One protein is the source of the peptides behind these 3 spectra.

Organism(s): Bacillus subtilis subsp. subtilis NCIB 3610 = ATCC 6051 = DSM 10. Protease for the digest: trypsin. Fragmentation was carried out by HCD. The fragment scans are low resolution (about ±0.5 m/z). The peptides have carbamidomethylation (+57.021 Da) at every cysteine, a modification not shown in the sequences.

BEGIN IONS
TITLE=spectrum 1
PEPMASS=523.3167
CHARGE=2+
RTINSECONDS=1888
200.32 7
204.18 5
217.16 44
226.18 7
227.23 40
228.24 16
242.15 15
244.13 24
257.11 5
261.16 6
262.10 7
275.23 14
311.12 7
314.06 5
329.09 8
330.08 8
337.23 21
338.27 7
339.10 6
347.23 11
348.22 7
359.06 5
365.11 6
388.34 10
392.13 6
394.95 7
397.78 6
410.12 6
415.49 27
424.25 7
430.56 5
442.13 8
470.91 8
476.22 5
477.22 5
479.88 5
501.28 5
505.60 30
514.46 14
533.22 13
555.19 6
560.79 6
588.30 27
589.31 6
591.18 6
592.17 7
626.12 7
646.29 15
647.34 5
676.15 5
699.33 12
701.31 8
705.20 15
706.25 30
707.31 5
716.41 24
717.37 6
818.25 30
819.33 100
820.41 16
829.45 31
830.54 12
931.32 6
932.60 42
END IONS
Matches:
  SELQSLLKK (almost certain, 99%)
Interpreted peaks: 217.16 b2 | 257.11 y2-H2O | 275.23 y2 | 388.34 y3 | 415.49 y7 2+ | 470.91 y8-H2O 2+ | 501.28 y4 | 514.46 parent-H2O 2+ | 588.30 y5 | 589.31 y5 M+1 | 699.33 y6-NH3 | 716.41 y6 | 717.37 y6 M+1 | 829.45 y7 | 830.54 y7 M+1

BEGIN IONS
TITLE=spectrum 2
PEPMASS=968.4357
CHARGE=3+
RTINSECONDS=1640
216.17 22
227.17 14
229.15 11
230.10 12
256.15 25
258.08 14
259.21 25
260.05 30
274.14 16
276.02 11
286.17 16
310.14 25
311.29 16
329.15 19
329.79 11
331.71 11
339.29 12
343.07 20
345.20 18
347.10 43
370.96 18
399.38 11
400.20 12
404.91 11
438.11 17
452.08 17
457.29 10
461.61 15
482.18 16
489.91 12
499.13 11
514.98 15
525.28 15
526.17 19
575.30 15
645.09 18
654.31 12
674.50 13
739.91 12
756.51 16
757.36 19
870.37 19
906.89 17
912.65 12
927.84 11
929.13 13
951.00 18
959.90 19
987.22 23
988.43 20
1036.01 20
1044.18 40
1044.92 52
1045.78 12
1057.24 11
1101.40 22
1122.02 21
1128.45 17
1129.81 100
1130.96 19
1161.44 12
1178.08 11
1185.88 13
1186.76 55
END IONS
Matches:
  SVSSGDLGIDTDEDQKQSEEEESKYK (almost certain, 99%)
Interpreted peaks: 256.15 b3-H2O | 274.14 b3 | 310.14 y2 | 400.20 b5-H2O | 438.11 y3 | 525.28 y4 | 654.31 y5 | 987.22 y16 2+ | 1044.92 y17 2+ | 1128.45 y9 | 1129.81 y19 2+

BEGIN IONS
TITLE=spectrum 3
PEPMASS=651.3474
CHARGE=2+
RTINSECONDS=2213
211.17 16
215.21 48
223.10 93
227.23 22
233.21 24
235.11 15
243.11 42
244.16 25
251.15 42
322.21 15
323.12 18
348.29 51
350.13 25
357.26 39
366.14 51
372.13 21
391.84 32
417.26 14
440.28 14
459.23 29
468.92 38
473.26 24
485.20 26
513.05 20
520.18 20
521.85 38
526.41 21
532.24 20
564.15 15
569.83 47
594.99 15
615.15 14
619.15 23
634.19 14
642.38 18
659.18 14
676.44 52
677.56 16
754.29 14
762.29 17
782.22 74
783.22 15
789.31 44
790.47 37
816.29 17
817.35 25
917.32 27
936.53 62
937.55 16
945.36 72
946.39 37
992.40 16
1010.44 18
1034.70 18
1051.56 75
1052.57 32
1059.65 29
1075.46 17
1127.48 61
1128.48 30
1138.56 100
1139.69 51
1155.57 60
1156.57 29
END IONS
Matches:
  YSDFIRYPIK (almost certain, 99%)
Interpreted peaks: 223.10 a2 | 251.15 b2 | 357.26 y3 | 366.14 b3 | 391.84 b6 2+ | 468.92 y7 2+ | 473.26 b7 2+ | 485.20 a4 | 513.05 b4 | 520.18 y4 | 521.85 b8 2+ | 526.41 y8 2+ | 569.83 y9 2+ | 642.38 parent-H2O 2+ | 676.44 y5 | 677.56 y5 M+1 | 782.22 b6 | 783.22 b6 M+1 | 789.31 y6 | 936.53 y7 | 937.55 y7 M+1 | 945.36 b7 | 946.39 b7 M+1 | 1051.56 y8 | 1052.57 y8 M+1 | 1138.56 y9 | 1139.69 y9 M+1 | 1155.57 b9 | 1156.57 b9 M+1

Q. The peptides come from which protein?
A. Chaperone protein HtpG (htpG, P46208).

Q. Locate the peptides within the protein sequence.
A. YSDFIRYPIK (198-207), SELQSLLKK (363-371), SVSSGDLGIDTDEDQKQSEEEESKYK (485-510).

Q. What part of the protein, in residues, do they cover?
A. The peptides cover 45 of the 626 residues, i.e. 7%.